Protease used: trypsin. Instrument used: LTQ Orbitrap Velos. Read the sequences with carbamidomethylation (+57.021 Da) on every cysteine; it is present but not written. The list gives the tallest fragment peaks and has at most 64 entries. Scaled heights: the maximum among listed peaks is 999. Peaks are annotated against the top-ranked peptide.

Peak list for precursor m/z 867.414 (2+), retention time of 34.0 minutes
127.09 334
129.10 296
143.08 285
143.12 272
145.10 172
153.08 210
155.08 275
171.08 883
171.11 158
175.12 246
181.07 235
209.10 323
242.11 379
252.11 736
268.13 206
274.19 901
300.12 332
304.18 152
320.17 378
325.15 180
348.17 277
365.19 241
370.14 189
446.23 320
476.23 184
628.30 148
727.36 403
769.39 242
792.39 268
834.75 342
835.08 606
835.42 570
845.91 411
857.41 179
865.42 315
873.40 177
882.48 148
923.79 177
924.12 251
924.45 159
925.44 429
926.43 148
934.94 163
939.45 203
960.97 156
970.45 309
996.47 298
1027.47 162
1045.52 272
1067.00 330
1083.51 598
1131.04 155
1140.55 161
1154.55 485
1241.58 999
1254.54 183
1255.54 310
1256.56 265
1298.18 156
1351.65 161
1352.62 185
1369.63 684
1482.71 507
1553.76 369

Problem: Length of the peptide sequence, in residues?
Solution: The peptide has 17 residues.

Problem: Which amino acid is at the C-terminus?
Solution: Arginine (R).

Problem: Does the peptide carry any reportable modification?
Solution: Yes. Reportable: carbamylation on the N-terminus.

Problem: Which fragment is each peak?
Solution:
153.08: a1
175.12: y1
181.07: b1
252.11: b2
274.19: y2
365.19: b3
476.23: b4-NH3
925.44: y9
996.47: y10
1083.51: y11
1154.55: y12
1241.58: y13
1369.63: y14
1482.71: y15
1553.76: y16

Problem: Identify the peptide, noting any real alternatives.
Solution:
1. [Carbamyl]-HALQSASAGSGSFTDVR | 0.90